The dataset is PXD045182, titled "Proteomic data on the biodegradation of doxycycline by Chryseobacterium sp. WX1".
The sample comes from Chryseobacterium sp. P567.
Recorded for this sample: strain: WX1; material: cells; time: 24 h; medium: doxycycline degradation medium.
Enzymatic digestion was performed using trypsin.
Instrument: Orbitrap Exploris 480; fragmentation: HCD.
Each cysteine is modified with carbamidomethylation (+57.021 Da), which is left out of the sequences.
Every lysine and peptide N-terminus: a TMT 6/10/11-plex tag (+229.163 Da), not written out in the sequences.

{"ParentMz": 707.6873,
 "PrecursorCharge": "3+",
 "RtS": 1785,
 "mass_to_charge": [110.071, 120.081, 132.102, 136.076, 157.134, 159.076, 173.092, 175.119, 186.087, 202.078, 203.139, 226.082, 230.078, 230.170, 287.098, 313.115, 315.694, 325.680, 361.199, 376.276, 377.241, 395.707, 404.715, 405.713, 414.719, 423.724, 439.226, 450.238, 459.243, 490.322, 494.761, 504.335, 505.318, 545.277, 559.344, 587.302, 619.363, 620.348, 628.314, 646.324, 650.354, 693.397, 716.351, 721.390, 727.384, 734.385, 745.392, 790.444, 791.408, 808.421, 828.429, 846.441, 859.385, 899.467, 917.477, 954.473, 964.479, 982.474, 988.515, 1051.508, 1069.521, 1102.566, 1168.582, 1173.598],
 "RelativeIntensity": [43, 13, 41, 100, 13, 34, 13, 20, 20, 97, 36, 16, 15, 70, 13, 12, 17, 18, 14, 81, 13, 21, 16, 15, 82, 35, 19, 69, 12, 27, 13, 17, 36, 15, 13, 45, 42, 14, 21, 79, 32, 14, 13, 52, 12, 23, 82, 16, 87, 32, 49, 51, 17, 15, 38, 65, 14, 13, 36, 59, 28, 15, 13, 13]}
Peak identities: 132.10 is y(1), 203.14 is y(2), 230.17 is whole tag, 287.10 is internal NDG, 545.28 is b(3), 628.31 is b(4)-H2O, 646.32 is b(4), 727.38 is b(5)-H2O, 745.39 is b(5), 828.43 is b(6)-H2O, 846.44 is b(6), 899.47 is b(7)-H2O, 917.48 is b(7), 988.52 is b(8), 1102.57 is b(9), 1173.60 is b(10)
ID: EEGTVTAANASTLNDGASAL
ID confidence: 99%
Molecular formula: C84[13C]4H146N23[15N]O36
Calculated mass: 2120.0436 Da
Precursor error: -1.7 ppm
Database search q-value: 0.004
Precursor neutral mass: 2120.040 Da
Order taken from the database: E1-G3, S11-S18